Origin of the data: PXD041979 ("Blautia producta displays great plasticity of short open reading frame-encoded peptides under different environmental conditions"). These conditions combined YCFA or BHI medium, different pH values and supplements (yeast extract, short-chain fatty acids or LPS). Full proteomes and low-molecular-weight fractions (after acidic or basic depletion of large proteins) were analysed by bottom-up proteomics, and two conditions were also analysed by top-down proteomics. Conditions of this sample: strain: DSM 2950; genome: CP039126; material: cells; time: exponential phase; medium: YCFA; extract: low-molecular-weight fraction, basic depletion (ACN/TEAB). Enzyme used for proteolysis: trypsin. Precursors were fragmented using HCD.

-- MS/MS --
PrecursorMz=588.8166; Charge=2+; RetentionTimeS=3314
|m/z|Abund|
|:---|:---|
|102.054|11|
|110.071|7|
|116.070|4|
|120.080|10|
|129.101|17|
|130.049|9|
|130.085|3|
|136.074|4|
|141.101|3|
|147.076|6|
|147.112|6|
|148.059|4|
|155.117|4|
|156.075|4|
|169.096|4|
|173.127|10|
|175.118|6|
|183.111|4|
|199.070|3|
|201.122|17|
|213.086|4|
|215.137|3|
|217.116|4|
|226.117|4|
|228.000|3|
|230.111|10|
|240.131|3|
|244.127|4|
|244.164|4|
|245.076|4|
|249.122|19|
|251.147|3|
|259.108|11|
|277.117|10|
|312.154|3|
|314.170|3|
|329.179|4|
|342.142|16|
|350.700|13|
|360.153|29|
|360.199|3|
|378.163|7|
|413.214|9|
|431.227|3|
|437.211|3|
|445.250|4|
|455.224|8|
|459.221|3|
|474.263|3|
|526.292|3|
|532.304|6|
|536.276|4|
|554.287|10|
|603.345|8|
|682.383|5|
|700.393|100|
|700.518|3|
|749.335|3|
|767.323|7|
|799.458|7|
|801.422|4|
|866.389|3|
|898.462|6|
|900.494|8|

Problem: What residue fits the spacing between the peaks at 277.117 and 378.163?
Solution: Between the peaks lies a gap of 101.046, matching threonine (T), for which the residue mass is 101.048.

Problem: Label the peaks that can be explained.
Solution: y7 (700.393), b3-H2O (360.153), a2 (249.122), TV internal (201.122), y1-H2O (129.101), y7++ (350.700), a1 (102.054), b2-H2O (259.108), TV-CO internal (173.127), TQ internal (230.111), PAGTQV internal (554.287), b2 (277.117), imm. F (120.080), PAGTQ internal (455.224), y6 (603.345), y8 (799.458), b3 (378.163), y5 (532.304), y1 (147.112), y7-H2O (682.383), PA internal (169.096), TV-H2O internal (183.111), TQV internal (329.179), PAG internal (226.117), b4-H2O (459.221), PA-CO internal (141.101), y1-NH3 (130.085)

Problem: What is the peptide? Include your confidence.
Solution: EFTVPAGTQVK, 99%

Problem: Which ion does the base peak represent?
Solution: That peak, m/z 700.393, is y7: the last 7 residues (PAGTQVK), charge 1+.